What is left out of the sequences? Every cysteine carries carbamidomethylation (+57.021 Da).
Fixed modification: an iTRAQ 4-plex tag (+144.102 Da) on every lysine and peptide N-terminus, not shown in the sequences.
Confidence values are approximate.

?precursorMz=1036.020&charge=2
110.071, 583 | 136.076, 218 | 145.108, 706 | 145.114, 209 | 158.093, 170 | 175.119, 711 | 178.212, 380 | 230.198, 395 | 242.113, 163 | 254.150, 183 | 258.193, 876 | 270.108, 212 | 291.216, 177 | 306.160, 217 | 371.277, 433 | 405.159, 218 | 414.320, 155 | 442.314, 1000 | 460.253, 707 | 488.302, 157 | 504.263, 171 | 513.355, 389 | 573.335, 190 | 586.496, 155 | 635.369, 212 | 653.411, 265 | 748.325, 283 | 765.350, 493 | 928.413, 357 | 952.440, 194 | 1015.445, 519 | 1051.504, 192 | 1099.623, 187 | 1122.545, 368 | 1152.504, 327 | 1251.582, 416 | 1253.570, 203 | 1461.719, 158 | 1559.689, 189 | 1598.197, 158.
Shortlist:
- LLAAGTFTHSYPFCWR, probability 0.99
Mods: only the fixed ones
Chemical formula: C95[13C]3H139N24[15N]O23S
Bonds covered: 9 of 15
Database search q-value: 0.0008
Organism: Mus musculus
Residues the ladder does not order: G5-T8, P12-W15
Fragment ions:
442.314 b3
258.193 b1
175.119 y1
145.108 tag ion
110.071 imm H
1015.445 y7
765.350 y5
371.277 b2
230.198 a1
513.355 b4
928.413 y6
1152.504 y8
748.325 y5-NH3
653.411 b6-H2O
405.159 int. PFC
136.076 imm Y
158.093 y1-NH3
414.320 a3

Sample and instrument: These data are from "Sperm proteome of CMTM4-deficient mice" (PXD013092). The sample was taken from Mus musculus. Experimental condition: material: sperm; itraq mix: Cmtm4 knockout and wild type. Enzymatic digestion was performed using trypsin. Spectrometer: Q Exactive.